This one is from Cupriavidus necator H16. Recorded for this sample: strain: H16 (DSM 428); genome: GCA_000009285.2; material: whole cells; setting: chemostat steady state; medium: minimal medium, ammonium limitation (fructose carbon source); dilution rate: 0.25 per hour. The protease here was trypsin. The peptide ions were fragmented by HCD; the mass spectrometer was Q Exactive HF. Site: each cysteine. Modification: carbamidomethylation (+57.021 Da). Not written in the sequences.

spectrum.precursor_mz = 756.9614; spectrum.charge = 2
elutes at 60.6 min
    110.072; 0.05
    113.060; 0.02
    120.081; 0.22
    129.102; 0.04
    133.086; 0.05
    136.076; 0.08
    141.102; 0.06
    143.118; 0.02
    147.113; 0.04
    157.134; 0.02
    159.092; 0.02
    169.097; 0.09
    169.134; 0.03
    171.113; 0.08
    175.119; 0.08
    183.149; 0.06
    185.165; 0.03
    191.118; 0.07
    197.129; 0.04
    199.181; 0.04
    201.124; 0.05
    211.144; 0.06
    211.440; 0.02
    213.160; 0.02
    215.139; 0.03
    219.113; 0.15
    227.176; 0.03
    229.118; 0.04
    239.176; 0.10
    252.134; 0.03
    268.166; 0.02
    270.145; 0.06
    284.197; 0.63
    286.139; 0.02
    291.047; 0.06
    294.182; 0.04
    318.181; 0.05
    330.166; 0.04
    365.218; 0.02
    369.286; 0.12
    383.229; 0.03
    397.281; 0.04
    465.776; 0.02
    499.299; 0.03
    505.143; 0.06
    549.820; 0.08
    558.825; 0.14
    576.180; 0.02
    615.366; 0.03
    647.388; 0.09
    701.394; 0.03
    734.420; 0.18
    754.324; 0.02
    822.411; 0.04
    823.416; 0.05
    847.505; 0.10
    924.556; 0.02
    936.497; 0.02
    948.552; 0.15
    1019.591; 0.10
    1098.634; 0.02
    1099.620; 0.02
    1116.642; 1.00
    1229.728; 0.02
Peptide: LGLLPATISPYVIR, probability 99%
Mods: none; Calculated mass: 1511.9076 Da; Mass error: +0.5 ppm; Share of listed intensity explained: 72%; Bonds covered: 9 of 13; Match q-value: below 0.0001; Protein: Enoyl-CoA hydratase/carnithine racemase (H16_A0179, Q0KF90); Residues: 139-152; Neutral mass: 1511.908 Da
Explained peaks:
1116.642,y10
284.197,b3
734.420,y6
948.552,y8
558.825,y10++
369.286,a4
1019.591,y9
847.505,y7
169.097,internal PA
647.388,y5
175.119,y1
171.113,b2
136.076,imm. Y
549.820,y10-H2O++
183.149,internal LP-CO
211.144,internal LP
141.102,internal PA-CO
270.145,internal PAT
201.124,internal IS
397.281,b4
199.181,internal LL-CO
197.129,internal TI-H2O
185.165,internal VI-CO
215.139,internal TI
383.229,internal LPAT
227.176,internal LL
615.366,y11++
252.134,internal PAT-H2O
1098.634,y10-H2O
143.118,a2
1229.728,y11
213.160,internal VI
1099.620,y10-NH3
465.776,y8-H2O++